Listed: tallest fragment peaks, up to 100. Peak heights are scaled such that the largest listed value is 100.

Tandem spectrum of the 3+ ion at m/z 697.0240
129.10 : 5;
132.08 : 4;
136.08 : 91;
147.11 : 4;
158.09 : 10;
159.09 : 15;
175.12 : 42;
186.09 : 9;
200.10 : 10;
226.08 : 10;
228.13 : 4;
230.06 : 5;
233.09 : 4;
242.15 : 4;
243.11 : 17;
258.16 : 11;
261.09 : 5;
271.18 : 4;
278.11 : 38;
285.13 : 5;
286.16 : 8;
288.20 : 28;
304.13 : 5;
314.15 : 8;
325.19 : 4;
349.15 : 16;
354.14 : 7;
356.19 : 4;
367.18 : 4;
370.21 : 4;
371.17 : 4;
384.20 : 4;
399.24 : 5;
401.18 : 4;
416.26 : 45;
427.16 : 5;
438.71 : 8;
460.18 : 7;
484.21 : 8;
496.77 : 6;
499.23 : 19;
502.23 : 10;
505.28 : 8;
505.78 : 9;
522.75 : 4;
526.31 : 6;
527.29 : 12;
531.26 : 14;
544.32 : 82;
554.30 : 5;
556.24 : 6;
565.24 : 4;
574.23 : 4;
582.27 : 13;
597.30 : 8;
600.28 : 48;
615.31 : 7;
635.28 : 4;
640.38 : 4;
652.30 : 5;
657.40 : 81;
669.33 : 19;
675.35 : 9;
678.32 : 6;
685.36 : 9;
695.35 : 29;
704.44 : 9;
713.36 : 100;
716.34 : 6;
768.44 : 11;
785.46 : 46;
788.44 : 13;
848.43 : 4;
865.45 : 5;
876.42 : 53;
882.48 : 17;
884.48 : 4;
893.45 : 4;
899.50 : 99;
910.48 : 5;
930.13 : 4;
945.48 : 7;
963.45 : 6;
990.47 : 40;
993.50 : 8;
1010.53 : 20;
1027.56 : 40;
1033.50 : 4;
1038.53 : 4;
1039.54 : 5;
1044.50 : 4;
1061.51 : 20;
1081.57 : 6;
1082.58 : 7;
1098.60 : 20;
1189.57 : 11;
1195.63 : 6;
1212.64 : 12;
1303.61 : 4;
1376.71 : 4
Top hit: [Acetyl]-GWVDTIYNAQNQLQQLR
ID confidence: 0.90
Modifications: acetylation on the N-terminus; Monoisotopic mass: 2088.0389 Da; Error: +5.4 ppm; Explained intensity: 57%; Cleavages seen: 10 of 16; From protein: Pleckstrin homology domain-containing family G member 5 (PLEKHG5, O94827); Taxon: Homo sapiens; Precursor neutral mass: 2088.050 Da
Marked peaks: 899.50 [y7], 136.08 [imm Y], 544.32 [y4], 657.40 [y5], 785.46 [y6], 416.26 [y3], 175.12 [y1], 1027.56 [y8], 278.11 [internal YN], 288.20 [y2], 1010.53 [y8-NH3], 1098.60 [y9], 882.48 [y7-NH3], 243.11 [internal QN], 349.15 [internal YNA], 159.09 [imm W], 527.29 [y4-NH3], 1212.64 [y10], 258.16 [internal WV-CO], 768.44 [y6-NH3], 158.09 [y1-NH3], 200.10 [internal AQ], 502.23 [internal WVDT], 186.09 [internal NA], 286.16 [internal WV], 314.15 [internal NAQ], 1082.58 [y9-NH3 13C], 526.31 [y4-H2O], 1195.63 [y10-NH3], 1081.57 [y9-NH3], 399.24 [y3-NH3], 640.38 [y5-NH3], 370.21 [internal QLQ], 242.15 [internal QL], 371.17 [internal QNQ], 401.18 [internal WVD], 367.18 [b3-H2O], 271.18 [y2-NH3], 356.19 [internal NQL]

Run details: Origin (species): Homo sapiens. Proteolytic enzyme: trypsin. Peptide fragmentation: HCD.